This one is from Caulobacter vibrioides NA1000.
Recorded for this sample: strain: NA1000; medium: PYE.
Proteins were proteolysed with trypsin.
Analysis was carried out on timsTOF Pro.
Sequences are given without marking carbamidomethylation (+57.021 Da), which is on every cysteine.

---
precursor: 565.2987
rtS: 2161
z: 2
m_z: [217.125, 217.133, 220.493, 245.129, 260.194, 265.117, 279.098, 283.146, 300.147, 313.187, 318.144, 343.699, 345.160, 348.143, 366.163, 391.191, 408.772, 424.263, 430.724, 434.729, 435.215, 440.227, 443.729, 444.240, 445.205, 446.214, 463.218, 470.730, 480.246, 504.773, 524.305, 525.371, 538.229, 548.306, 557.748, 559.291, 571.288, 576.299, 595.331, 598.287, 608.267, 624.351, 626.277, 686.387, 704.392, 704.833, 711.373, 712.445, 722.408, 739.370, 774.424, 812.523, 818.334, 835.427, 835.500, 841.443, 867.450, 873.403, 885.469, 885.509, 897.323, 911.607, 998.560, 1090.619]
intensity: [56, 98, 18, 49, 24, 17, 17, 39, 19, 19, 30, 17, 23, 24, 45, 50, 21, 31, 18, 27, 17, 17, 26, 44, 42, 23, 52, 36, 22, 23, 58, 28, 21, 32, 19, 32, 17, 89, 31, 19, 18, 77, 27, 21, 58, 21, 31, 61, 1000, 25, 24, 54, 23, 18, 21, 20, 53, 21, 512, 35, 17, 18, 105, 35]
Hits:
  MLYPTTYLK | secure, 99%
Chemical formula: C54H84N10O14S; Precursor mass error: -5.4 ppm; Species: Caulobacter vibrioides; Neutral mass: 1128.583 Da; Specificity: one end was not made by the enzyme; Residues whose order the peaks leave open: T6-Y7, L8-K9
Interpreted peaks:
a2	217.133
b2	245.129
y2	260.194
internal TY	265.117
y5²⁺	313.187
internal TTY	366.163
y7-NH3²⁺	434.729
internal YPTT	463.218
y4	524.305
internal PTTYL	576.299
y6-H2O	704.392
y6	722.408
y7-H2O	867.450
y7	885.469
y8	998.560